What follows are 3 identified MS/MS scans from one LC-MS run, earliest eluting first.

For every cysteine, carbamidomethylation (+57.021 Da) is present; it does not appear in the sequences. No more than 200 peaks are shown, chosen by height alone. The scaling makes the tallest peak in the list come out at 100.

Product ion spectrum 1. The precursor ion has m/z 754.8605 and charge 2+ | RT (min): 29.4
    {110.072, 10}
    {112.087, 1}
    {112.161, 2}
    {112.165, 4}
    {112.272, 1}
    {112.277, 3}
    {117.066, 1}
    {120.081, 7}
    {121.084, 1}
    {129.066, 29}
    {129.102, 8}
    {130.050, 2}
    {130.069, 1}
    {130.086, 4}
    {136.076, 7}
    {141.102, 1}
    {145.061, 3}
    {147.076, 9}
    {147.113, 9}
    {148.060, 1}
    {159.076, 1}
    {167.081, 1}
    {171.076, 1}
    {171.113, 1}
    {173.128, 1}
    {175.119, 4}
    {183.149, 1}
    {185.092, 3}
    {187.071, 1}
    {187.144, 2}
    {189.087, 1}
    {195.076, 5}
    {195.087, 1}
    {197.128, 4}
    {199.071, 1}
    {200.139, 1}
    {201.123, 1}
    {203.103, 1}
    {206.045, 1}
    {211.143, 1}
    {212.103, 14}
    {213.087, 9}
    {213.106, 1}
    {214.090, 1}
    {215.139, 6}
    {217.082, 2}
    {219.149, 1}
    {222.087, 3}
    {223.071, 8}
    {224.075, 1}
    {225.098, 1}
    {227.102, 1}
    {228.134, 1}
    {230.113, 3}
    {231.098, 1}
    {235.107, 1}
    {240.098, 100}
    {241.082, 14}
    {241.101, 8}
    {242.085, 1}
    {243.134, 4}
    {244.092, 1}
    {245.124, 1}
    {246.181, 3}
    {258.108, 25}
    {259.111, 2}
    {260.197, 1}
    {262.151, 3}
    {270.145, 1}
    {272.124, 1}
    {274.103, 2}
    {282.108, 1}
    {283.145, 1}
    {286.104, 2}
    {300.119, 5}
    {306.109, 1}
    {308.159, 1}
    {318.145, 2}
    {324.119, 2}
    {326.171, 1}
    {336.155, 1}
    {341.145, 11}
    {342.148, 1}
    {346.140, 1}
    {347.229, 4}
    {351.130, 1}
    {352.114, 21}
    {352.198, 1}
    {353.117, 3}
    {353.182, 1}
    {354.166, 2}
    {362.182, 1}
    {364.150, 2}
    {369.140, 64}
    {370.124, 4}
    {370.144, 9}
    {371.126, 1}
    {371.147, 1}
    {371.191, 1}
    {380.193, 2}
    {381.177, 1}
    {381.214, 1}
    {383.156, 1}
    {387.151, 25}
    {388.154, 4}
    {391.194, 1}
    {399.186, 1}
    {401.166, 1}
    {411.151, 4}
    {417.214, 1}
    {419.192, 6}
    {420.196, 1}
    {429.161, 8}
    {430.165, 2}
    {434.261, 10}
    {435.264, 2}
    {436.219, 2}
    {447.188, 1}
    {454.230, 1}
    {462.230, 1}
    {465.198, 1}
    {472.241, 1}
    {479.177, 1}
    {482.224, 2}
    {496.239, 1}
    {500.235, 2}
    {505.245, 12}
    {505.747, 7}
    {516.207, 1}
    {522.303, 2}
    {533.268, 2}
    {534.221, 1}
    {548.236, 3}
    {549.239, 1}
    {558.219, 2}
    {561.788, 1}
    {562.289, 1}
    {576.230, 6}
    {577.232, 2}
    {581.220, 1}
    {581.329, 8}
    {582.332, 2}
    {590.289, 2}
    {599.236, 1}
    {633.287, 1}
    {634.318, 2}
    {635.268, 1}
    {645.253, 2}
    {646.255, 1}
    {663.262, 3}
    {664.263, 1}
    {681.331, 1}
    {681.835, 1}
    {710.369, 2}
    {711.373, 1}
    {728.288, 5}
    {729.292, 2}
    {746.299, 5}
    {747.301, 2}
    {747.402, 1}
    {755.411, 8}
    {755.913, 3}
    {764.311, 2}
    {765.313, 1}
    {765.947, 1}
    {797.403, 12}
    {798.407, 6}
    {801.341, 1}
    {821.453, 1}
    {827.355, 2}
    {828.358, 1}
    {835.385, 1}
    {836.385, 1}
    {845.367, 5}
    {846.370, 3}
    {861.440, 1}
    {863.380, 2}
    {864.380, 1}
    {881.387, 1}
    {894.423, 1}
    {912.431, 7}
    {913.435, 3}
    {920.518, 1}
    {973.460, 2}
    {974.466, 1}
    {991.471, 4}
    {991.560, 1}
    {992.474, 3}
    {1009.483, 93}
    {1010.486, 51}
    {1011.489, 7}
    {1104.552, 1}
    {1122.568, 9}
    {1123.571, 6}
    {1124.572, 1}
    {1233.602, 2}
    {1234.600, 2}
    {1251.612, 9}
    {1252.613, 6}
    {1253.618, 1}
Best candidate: EQELPDSEFSTVK (prob. 0.99)
Mods: none
Precursor error: +1.5 ppm
Explained intensity: 70%
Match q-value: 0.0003
Precursor neutral mass: 1507.706 Da
Order taken from the database: E1-Q2
Ion assignments:
ion	m/z
imm F	120.081
imm F M+1	121.084
y1-H2O	129.102
y1-NH3	130.086
y1	147.113
int(ST-H2O)	171.076
int(TV-CO)	173.128
int(LP-CO)	183.149
int(PD-CO)	185.092
int(ST)	189.087
int(SE-H2O)	199.071
int(TV)	201.123
int(LP)	211.143
int(PD)	213.087
int(PD) M+1	214.090
int(EL-CO)	215.139
int(SE)	217.082
a2	230.113
int(FS)	235.107
b2-H2O	240.098
b2-NH3	241.082
b2-H2O M+1	241.101
b2-NH3 M+1	242.085
int(EL)	243.134
y2	246.181
b2	258.108
b2 M+1	259.111
int(PDS-H2O)	282.108
int(PDS)	300.119
int(FST-H2O)	318.145
int(LPD)	326.171
int(FST)	336.155
int(SEF-H2O)	346.140
y3	347.229
int(QEL-H2O)	353.182
int(SEF)	364.150
b3-H2O	369.140
b3-NH3	370.124
b3-H2O M+1	370.144
b3-NH3 M+1	371.126
b3-H2O M+2	371.147
int(QEL)	371.191
b3	387.151
b3 M+1	388.154
int(PDSE)	429.161
int(PDSE) M+1	430.165
y4	434.261
y4 M+1	435.264
int(EFST)	465.198
a4	472.241
int(DSEF)	479.177
b4-H2O	482.224
y9-H2O++	496.239
b4	500.235
y9++	505.245
y9++ M+1	505.747
y10++	561.788
y10++ M+1	562.289
int(PDSEF)	576.230
int(PDSEF) M+1	577.232
y5	581.329
y5 M+1	582.332
int(PDSEFS)	663.262
int(PDSEFS) M+1	664.263
y12-H2O++	681.331
y12-H2O++ M+1	681.835
y6	710.369
y6 M+1	711.373
y7	797.403
y7 M+1	798.407
y8-H2O	894.423
y8	912.431
y8 M+1	913.435
y9-H2O	991.471
y9-H2O M+1	992.474
y9	1009.483
y9 M+1	1010.486
y9 M+2	1011.489
y10-H2O	1104.552
y10	1122.568
y10 M+1	1123.571
y10 M+2	1124.572
y11-H2O	1233.602
y11-H2O M+1	1234.600
y11	1251.612
y11 M+1	1252.613
y11 M+2	1253.618

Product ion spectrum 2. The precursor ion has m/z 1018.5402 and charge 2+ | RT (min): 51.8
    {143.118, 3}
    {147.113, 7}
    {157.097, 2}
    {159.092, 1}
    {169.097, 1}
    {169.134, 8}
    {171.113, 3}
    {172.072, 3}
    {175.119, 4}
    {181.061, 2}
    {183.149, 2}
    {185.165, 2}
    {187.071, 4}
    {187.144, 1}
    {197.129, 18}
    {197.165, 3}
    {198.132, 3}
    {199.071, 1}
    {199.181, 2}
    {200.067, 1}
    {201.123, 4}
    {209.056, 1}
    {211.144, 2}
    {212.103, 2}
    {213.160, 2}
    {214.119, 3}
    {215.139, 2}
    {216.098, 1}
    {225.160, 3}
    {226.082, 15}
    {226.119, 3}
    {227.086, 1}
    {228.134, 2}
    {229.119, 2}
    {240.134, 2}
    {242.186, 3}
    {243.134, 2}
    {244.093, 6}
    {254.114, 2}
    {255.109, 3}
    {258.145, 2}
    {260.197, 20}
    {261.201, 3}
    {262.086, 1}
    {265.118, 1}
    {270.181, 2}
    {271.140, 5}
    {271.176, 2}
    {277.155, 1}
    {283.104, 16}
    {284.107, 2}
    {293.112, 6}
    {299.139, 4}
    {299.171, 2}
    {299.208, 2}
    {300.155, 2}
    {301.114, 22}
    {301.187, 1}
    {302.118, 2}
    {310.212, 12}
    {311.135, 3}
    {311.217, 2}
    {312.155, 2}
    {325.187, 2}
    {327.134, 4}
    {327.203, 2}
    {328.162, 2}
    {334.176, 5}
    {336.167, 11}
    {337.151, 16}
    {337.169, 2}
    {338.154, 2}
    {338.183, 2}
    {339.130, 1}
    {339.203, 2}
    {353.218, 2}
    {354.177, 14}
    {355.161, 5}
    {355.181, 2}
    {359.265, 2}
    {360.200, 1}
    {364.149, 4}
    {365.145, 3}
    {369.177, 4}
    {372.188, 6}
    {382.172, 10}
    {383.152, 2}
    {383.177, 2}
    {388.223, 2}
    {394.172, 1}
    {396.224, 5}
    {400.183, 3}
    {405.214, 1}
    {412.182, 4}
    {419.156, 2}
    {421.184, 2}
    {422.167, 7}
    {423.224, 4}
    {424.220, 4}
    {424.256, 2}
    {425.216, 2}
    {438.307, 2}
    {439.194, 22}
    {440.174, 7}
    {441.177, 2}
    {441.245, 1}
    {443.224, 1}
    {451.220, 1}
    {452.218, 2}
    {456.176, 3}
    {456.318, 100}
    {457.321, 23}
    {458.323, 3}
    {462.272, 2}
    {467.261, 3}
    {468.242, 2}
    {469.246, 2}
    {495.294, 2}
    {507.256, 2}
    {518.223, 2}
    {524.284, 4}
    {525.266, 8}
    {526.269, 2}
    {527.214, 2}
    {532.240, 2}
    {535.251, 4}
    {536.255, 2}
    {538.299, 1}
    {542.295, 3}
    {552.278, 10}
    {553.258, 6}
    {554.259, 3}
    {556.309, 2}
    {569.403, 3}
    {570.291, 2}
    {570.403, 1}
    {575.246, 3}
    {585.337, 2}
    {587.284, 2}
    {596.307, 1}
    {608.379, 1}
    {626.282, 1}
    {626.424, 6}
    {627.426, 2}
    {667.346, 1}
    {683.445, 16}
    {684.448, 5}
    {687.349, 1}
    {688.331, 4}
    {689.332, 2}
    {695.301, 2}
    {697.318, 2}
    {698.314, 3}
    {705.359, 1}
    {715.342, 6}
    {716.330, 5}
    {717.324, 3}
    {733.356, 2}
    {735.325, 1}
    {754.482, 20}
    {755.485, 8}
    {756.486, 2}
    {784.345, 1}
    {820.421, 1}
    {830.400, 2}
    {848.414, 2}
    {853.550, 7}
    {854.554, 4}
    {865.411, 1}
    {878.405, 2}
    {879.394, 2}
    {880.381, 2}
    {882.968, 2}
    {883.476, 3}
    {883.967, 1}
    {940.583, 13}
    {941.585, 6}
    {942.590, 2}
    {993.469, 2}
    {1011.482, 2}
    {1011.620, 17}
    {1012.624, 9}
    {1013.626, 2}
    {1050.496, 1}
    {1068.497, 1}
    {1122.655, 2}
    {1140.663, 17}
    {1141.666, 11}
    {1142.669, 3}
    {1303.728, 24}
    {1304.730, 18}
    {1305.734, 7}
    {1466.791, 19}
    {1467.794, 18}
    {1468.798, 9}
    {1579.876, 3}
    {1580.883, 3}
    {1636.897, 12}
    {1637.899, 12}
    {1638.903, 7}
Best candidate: ENGVGLYYEASVAGGIPVIK (prob. 0.99)
Mods: none
Precursor error: +1.6 ppm
Explained intensity: 74%
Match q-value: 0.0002
Precursor neutral mass: 2035.066 Da
Order taken from the database: E1-N2
Ion assignments:
ion	m/z
int(GL-CO)	143.118
y1	147.113
int(GV)	157.097
int(PV-CO)	169.134
int(GL)	171.113
int(NG)	172.072
int(IP-CO)	183.149
int(VI-CO)	185.165
int(PV)	197.129
int(PV) M+1	198.132
int(IP)	211.144
int(VI)	213.160
int(GVG)	214.119
a2	216.098
b2-H2O	226.082
b2-H2O M+1	227.086
int(VAG)	228.134
int(ASV-H2O)	240.134
y2-H2O	242.186
b2	244.093
int(ASV)	258.145
y2	260.197
y2 M+1	261.201
int(YE-CO)	265.118
int(VGL)	270.181
int(NGV)	271.140
int(LY)	277.155
b3-H2O	283.104
b3-H2O M+1	284.107
int(YE)	293.112
int(YY-CO)	299.139
int(AGGI)	299.171
b3	301.114
b3 M+1	302.118
int(IPV)	310.212
int(IPV) M+1	311.217
int(GGIP)	325.187
int(YY)	327.134
int(GVGL)	327.203
int(NGVG)	328.162
int(GLY)	334.176
y3	359.265
int(YEA)	364.149
a4	372.188
b4-H2O	382.172
b4-NH3	383.152
b4-H2O M+1	383.177
b4	400.183
y4-H2O	438.307
b5-H2O	439.194
b5-NH3	440.174
b5-NH3 M+1	441.177
int(YYE)	456.176
y4	456.318
y4 M+1	457.321
y4 M+2	458.323
int(YYEA)	527.214
a6	542.295
b6-H2O	552.278
b6-NH3	553.258
b6-NH3 M+1	554.259
y5	569.403
b6	570.291
y5 M+1	570.403
y6	626.424
y6 M+1	627.426
y7	683.445
y7 M+1	684.448
a7	705.359
b7-H2O	715.342
b7-NH3	716.330
b7	733.356
y8	754.482
y8 M+1	755.485
y8 M+2	756.486
y9	853.550
y9 M+1	854.554
b8-H2O	878.405
b8-NH3	879.394
y10	940.583
y10 M+1	941.585
y10 M+2	942.590
y11	1011.620
y11 M+1	1012.624
y11 M+2	1013.626
y12-H2O	1122.655
y12	1140.663
y12 M+1	1141.666
y12 M+2	1142.669
y13	1303.728
y13 M+1	1304.730
y13 M+2	1305.734
y14	1466.791
y14 M+1	1467.794
y14 M+2	1468.798
y15	1579.876
y15 M+1	1580.883
y16	1636.897
y16 M+1	1637.899
y16 M+2	1638.903

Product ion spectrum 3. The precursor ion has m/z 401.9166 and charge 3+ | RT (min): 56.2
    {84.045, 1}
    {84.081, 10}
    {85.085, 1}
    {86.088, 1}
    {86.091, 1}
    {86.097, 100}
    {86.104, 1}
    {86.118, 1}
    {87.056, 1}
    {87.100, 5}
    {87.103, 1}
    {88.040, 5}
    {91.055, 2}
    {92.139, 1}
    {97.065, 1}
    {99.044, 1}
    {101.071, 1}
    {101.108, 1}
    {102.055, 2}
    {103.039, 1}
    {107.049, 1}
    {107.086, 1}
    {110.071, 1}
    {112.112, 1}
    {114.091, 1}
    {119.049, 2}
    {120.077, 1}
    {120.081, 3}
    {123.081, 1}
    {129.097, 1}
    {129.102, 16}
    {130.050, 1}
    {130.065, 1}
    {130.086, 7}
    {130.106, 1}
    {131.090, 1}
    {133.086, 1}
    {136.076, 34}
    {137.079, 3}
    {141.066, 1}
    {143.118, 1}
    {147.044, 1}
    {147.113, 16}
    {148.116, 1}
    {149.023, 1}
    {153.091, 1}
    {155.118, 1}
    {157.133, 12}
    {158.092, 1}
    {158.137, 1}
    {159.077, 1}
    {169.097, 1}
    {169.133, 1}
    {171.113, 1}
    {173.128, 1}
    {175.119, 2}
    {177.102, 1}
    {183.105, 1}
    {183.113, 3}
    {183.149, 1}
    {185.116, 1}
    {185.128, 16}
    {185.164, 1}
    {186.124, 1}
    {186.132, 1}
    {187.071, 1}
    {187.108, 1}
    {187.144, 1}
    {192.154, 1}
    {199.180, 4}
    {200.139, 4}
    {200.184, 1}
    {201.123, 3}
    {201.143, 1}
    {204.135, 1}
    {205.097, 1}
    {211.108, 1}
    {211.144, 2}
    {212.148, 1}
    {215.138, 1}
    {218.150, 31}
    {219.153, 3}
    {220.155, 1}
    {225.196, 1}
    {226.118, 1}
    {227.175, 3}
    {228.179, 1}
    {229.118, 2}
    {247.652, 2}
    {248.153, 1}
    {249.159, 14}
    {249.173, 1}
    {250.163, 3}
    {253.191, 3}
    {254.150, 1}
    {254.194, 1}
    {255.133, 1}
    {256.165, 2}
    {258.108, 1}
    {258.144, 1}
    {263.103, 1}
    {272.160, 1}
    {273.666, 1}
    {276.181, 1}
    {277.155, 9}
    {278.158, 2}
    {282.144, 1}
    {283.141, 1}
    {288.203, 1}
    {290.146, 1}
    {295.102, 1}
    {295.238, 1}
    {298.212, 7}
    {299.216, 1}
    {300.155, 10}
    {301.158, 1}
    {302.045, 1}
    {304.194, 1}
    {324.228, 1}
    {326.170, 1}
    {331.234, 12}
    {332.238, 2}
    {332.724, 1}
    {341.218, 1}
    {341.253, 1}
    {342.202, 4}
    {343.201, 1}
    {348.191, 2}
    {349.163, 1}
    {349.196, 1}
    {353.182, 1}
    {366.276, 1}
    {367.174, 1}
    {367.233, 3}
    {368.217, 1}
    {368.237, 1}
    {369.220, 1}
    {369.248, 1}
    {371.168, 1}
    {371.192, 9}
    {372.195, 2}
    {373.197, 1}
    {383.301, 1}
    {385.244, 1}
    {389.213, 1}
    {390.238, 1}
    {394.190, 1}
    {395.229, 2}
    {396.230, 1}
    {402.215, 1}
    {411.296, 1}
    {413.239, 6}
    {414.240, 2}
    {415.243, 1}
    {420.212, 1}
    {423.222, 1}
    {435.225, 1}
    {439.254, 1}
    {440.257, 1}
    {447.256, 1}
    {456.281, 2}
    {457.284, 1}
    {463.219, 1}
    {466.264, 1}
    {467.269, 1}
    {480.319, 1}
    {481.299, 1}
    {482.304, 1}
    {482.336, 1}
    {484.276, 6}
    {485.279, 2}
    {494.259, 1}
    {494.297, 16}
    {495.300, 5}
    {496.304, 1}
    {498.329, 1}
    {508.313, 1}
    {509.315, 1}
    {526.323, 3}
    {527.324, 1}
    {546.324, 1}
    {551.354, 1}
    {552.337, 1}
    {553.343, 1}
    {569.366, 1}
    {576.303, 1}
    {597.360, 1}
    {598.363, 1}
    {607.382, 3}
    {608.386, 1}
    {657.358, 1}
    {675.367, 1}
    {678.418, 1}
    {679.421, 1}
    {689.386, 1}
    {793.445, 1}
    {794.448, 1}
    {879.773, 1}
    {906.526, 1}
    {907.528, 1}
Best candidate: IALLDALYIAK (prob. 0.99)
Mods: none
Precursor error: +0.4 ppm
Explained intensity: 79%
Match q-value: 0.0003
Precursor neutral mass: 1202.728 Da
Order taken from the database: I1-A2
Ion assignments:
ion	m/z
imm K-NH3	84.081
imm K-NH3 M+1	85.085
imm L/I	86.097
imm D	88.040
imm K	101.108
y1-H2O	129.102
y1-NH3	130.086
y1-NH3 M+1	131.090
imm Y	136.076
imm Y M+1	137.079
y1	147.113
y1 M+1	148.116
a2	157.133
a2 M+1	158.137
int(DA-CO)	159.077
b2	185.128
b2 M+1	186.132
int(DA)	187.071
int(LL-CO)	199.180
y2-H2O	200.139
int(LL-CO) M+1	200.184
y2-NH3	201.123
y2-H2O M+1	201.143
y2	218.150
y2 M+1	219.153
y2 M+2	220.155
int(LL)	227.175
int(LL) M+1	228.179
int(LD)	229.118
y4++	247.652
y4++ M+1	248.153
int(LY-CO)	249.159
int(LY-CO) M+1	250.163
int(LY)	277.155
int(LY) M+1	278.158
b3	298.212
b3 M+1	299.216
int(LDA)	300.155
int(LDA) M+1	301.158
y5++	304.194
y3	331.234
y3 M+1	332.238
int(LLD)	342.202
int(ALY)	348.191
int(ALY) M+1	349.196
a4	383.301
int(LYI)	390.238
b4	411.296
int(ALLD)	413.239
int(ALLD) M+1	414.240
int(ALLD) M+2	415.243
int(DALY)	463.219
y4	494.297
y4 M+1	495.300
y4 M+2	496.304
a5	498.329
b5-H2O	508.313
b5-H2O M+1	509.315
b5	526.323
b5 M+1	527.324
a6	569.366
b6	597.360
b6 M+1	598.363
y5	607.382
y5 M+1	608.386
y6	678.418
y6 M+1	679.421
y7	793.445
y7 M+1	794.448
y8	906.526
y8 M+1	907.528

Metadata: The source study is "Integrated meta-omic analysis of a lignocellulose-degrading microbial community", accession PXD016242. Sample details: organism: SEM1b microbial consortium (Ruminiclostridium thermocellum, Coprothermobacter proteolyticus, Methanothermobacter thermautotrophicus and others); material: cells from culture; medium: spruce cellulose medium; time: 23 h. The peptides result from digestion with trypsin. Spectra were acquired by HCD fragmentation; the instrument was Q Exactive.